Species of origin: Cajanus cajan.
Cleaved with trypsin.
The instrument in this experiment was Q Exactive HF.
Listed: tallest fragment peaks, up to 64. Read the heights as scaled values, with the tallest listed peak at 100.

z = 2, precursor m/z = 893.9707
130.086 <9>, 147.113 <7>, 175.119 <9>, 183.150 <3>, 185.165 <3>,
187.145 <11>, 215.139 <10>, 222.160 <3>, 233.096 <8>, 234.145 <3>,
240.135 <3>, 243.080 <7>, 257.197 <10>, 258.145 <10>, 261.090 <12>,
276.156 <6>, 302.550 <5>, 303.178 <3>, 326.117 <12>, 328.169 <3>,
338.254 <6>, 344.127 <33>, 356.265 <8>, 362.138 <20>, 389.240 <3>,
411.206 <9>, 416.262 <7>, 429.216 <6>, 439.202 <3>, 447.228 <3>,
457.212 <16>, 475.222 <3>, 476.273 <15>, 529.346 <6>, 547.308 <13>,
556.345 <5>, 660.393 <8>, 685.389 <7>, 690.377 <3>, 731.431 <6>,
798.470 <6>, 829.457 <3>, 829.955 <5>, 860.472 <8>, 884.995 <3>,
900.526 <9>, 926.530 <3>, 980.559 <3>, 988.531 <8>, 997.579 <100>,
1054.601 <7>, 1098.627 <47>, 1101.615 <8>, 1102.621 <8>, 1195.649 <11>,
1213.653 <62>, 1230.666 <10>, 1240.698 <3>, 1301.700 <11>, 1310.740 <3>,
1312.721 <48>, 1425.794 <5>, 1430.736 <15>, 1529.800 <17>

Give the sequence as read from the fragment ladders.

Precursor neutral mass is 1785.927 Da (m/z 893.9707, charge state 2+).

y-ion series, C-terminus onward, starting at 19.018 (water plus a proton):
y1 175.119: +156.101 = R
y2 303.178: +128.059 = Q
y3 416.262: +113.084 = L/I
y4 529.346: +113.084 = L/I
y? 900.526: +371.180 = an unassigned stretch
y? 997.579: +97.053 = P
y? 1098.627: +101.048 = T
y? 1213.653: +115.026 = D
y? 1312.721: +99.068 = V
y? 1425.794: +113.073 = L/I
From the last y ion up to MH+: 361.14 = an unassigned stretch

b ladder, starting at 1.007 for a proton, read from the N-terminus:
b2 261.090: +260.083 = perhaps E + M (order unknown)
b3 362.138: +101.048 = T
b4 475.222: +113.084 = L/I

Result: {260.083}TLVDTP{371.180}LLQR, incomplete where a mass is shown. I and L are not distinguished.

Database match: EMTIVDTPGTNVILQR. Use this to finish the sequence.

The gap of 260.083 is EM, calculated 260.083.
The gap of 371.180 is GTNV, calculated 371.180.
Whole peptide: calculated 1785.929 Da, measured 1785.927.

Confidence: 99%
Marked peaks: 997.579 -> y9, 1213.653 -> y11, 1312.721 -> y12, 1098.627 -> y10, 344.127 -> b3-H2O, 362.138 -> b3, 457.212 -> b4-H2O, 261.090 -> b2, 187.145 -> internal TI-CO, 1195.649 -> y11-H2O, 215.139 -> internal TI, 900.526 -> y8, 175.119 -> y1, 233.096 -> a2, 416.262 -> y3, 243.080 -> b2-H2O, 529.346 -> y4, 1425.794 -> y13, 829.955 -> y15++ isotope, 980.559 -> y9-NH3, 475.222 -> b4, 829.457 -> y15++, 303.178 -> y2, 447.228 -> a4
Apparently also in the isolation window: KKVEAELQEALASLEK (2+, m/z 893.50): 147.113 -> y1, 257.197 -> b2, 276.156 -> y2, 356.265 -> b3, 389.240 -> y3, 476.273 -> y4, 547.308 -> y5, 556.345 -> b5, 660.393 -> y6, 685.389 -> b6, 731.431 -> y7, 798.470 -> b7, 860.472 -> y8, 926.530 -> b8, 988.531 -> y9, 1101.615 -> y10, 1230.666 -> y11, 1301.700 -> y12, 1310.740 -> b12, 1430.736 -> y13, 1529.800 -> y14